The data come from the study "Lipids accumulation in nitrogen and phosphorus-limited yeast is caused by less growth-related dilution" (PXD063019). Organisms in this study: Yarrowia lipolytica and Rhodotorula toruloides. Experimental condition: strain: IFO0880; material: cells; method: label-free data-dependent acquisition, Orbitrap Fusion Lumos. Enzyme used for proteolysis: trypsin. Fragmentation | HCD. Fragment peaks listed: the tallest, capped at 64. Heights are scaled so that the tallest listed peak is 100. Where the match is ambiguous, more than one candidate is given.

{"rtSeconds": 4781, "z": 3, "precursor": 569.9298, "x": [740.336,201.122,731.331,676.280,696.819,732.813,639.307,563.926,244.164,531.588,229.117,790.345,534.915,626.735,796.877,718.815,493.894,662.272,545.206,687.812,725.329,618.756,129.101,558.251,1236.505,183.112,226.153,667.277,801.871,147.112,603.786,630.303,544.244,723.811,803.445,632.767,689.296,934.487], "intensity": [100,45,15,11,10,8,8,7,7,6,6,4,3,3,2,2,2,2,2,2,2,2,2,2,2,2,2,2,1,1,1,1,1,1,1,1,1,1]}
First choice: DLSDASVYAEYVLPK and a calcium ion in place of two protons (+37.947 Da), position not fixed by the fragments (good)
Precursor neutral mass: 1706.768 Da
Assignments: 147.112 y1+, 244.164 y2+, 603.786 y10++, 639.307 y11++, 696.819 y12++, 740.336 y13++, 493.894 y13+++, 796.877 y14++, 531.588 y14+++, 229.117 b2+, 129.101 y1-H2O+, 226.153 y2-H2O+, 630.303 y11-H2O++, 687.812 y12-H2O++, 731.331 y13-H2O++, 201.122 a2+, 563.926 prec-H2O+++